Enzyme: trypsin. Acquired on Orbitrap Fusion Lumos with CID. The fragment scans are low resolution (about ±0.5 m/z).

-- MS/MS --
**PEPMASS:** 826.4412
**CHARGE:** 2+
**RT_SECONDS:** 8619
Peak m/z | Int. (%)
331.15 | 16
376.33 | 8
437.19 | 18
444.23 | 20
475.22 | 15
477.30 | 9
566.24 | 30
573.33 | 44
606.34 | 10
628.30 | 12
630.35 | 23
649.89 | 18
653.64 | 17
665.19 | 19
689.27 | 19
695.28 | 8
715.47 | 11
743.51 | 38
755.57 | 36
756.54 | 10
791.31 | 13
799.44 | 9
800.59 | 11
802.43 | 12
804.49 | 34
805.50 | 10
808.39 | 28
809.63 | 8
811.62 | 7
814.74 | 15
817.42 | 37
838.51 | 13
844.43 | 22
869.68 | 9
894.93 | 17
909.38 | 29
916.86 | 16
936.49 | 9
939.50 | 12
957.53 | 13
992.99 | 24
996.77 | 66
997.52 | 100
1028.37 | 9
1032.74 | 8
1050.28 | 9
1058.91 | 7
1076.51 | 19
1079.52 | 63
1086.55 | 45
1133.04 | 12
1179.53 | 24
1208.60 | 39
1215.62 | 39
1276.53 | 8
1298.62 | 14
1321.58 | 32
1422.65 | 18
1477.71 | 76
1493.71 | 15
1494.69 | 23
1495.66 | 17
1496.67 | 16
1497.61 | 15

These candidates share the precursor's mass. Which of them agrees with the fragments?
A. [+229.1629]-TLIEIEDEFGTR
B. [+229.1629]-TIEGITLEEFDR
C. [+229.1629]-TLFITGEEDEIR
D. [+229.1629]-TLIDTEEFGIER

B = [+229.1629]-TIEGITLEEFDR. Count of matched b and y ions: 6 for A, 18 for B, 7 for C and 5 for D.

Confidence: 0.99
Peaks accounted for: {"b_11": 1477.71, "y_9": 1079.52, "b_8": 1086.55, "b_3": 573.33, "b_9": 1215.62, "y_10": 1208.60, "b_5": 743.51, "p-H2O^2": 817.42, "y_11": 1321.58, "y_4": 566.24, "y_7": 909.38, "y_6": 808.39, "b_4": 630.35, "b_6": 844.43, "b_2": 444.23, "y_3": 437.19, "b_1": 331.15, "b_7": 957.53, "y_6-NH3": 791.31, "b_7-H2O": 939.50, "a_5": 715.47, "y_5": 695.28}